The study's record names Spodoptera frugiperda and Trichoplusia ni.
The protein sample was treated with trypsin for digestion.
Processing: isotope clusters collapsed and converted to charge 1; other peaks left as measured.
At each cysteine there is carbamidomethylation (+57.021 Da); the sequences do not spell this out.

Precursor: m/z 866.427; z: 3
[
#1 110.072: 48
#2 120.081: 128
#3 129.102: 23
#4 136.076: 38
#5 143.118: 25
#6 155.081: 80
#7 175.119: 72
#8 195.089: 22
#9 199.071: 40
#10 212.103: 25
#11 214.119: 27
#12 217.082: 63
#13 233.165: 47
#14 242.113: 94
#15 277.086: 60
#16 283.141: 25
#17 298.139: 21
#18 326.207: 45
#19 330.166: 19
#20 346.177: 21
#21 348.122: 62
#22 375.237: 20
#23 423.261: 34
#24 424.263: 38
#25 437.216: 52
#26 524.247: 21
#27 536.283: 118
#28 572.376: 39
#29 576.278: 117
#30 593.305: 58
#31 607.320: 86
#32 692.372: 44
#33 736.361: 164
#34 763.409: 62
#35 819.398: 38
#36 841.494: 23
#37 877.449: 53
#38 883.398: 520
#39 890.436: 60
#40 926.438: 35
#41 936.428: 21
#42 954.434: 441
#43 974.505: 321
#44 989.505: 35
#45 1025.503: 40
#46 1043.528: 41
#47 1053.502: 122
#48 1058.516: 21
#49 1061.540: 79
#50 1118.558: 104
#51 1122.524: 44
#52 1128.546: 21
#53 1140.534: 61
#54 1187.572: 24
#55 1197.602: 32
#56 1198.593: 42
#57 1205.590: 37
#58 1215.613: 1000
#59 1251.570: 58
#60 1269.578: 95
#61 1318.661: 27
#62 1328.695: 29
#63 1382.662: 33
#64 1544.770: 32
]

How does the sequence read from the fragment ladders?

The precursor m/z of 866.427 at charge 3+ translates to a neutral mass of 2596.259 Da.

For the y series, read from the C-terminus and start from water plus a proton (19.018):
y1 175.119: +156.101 = R
y3 375.237: +200.118 = possibly L/I + S, or T + V
y ion 593.305: +218.068 = possibly A + M(+15.99), or M + S
y ion 692.372: +99.067 = V
y ion 763.409: +71.037 = A
y ion 877.449: +114.040 = N
y ion 974.505: +97.056 = P
y ion 1061.540: +87.035 = S
y ion 1118.558: +57.018 = G
y ion 1215.613: +97.055 = P
y ion 1328.695: +113.082 = L/I
y ion 1544.770: +216.075 = possibly D + T, or E + S
The gap from the last y ion to the whole peptide (MH+) is 1052.50, which corresponds to an unassigned stretch

The b series goes from the N-terminus, and its starting value is a proton (1.007):
b2 195.089: +194.082 = possibly G + H
b4 437.216: +242.127 = possibly E + L/I, or K + N
b5 536.283: +99.067 = V
b6 607.320: +71.037 = A
b7 736.361: +129.041 = E
b8 883.398: +147.037 = M(+15.99)
b9 954.434: +71.036 = A
b10 1053.502: +99.068 = V
b11 1140.534: +87.032 = S
b12 1269.578: +129.044 = E
b13 1382.662: +113.084 = L/I

Putting the steps together: <194.082><242.127>VAEM[Oxidation]AVSELPGSPNAV<218.068><200.118>R. This is not a full sequence. Any L could be I.

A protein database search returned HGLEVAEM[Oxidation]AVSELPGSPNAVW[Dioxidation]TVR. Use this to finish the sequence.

194.082: HG, 194.080 by calculation
242.127: LE, 242.127 by calculation
218.068: W[Dioxidation], 218.069 by calculation
200.118: TV, 200.116 by calculation
The whole peptide comes to 2596.259 Da, against 2596.259 measured.

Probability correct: 0.90
Peaks accounted for:
| m/z | ion |
|---|---|
| 1215.613 | y(11) |
| 883.398 | b(8) |
| 954.434 | b(9) |
| 974.505 | y(8) |
| 736.361 | b(7) |
| 1053.502 | b(10) |
| 536.283 | b(5) |
| 576.278 | y(4)-NH3 |
| 1118.558 | y(10) |
| 1269.578 | b(12) |
| 242.113 | internal-PGS |
| 607.320 | b(6) |
| 155.081 | internal-PG |
| 1061.540 | y(9) |
| 175.119 | y(1) |
| 217.082 | internal-SE |
| 763.409 | y(6) |
| 348.122 | internal-AEM[Oxidation] |
| 1140.534 | b(11) |
| 890.436 | b(9)-CH4SO |
| 277.086 | internal-EM[Oxidation] |
| 593.305 | y(4) |
| 1251.570 | b(12)-H2O |
| 877.449 | y(7) |
| 437.216 | b(4) |
| 110.072 | Imm-H |
| 1122.524 | b(11)-H2O |
| 692.372 | y(5) |
| 1198.593 | y(11)-NH3 |
| 1043.528 | y(9)-H2O |
| 1025.503 | a(10) |
| 199.071 | internal-SE-H2O |
| 819.398 | b(8)-CH4SO |
| 989.505 | b(10)-CH4SO |
| 926.438 | a(9) |
| 1382.662 | b(13) |
| 1197.602 | y(11)-H2O |
| 1544.770 | y(14) |
| 1328.695 | y(12) |
| 1318.661 | b(13)-CH4SO |
| 283.141 | internal-PNA |
| 212.103 | internal-PN |
| 195.089 | b(2) |
| 524.247 | internal-PGSPNA |
| 936.428 | b(9)-H2O |
| 375.237 | y(3) |
| 330.166 | internal-SEL |